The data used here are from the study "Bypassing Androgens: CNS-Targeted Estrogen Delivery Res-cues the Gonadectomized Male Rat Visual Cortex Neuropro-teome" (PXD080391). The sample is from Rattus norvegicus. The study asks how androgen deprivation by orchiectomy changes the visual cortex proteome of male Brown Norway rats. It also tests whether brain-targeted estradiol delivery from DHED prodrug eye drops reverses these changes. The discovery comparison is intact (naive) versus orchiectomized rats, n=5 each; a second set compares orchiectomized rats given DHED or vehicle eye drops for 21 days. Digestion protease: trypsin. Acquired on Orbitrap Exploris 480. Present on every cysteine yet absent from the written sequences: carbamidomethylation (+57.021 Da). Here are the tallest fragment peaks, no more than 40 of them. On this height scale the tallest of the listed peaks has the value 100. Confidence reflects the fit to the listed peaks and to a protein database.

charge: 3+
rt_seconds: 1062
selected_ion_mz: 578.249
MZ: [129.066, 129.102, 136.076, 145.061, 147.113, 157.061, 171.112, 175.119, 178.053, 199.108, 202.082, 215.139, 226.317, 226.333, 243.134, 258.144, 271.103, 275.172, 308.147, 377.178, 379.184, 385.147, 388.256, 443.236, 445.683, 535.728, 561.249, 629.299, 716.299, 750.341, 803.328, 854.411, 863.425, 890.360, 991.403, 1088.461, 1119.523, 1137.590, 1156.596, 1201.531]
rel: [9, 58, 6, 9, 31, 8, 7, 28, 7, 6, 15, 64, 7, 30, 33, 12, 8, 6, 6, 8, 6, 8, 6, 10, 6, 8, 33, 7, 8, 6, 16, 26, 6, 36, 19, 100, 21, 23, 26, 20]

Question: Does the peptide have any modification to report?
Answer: Nope.

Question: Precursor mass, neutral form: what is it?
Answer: 1731.725 Da, calculated as (m/z − 1.00728) × 3.

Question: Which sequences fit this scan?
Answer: {"LESGGSNPTSSDSHSDR": 0.99}

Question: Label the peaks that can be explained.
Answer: 145.061 (internal-SG), 171.112 (internal-PT-CO), 175.119 (y1), 199.108 (internal-PT), 202.082 (internal-SN), 215.139 (a2), 243.134 (b2), 377.178 (y3), 445.683 (y8^2), 535.728 (y10-H2O^2), 716.299 (y6), 803.328 (y7), 890.360 (y8), 991.403 (y9), 1088.461 (y10)

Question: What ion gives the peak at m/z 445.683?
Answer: m/z 445.683 is due to y8^2, that is, the last 8 residues (SSDSHSDR), charge 2+.

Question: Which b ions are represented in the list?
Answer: b2.

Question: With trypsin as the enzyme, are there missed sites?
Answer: Zero missed sites.

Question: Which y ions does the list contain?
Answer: y1, y3, y6, y7, y8, y9 and y10.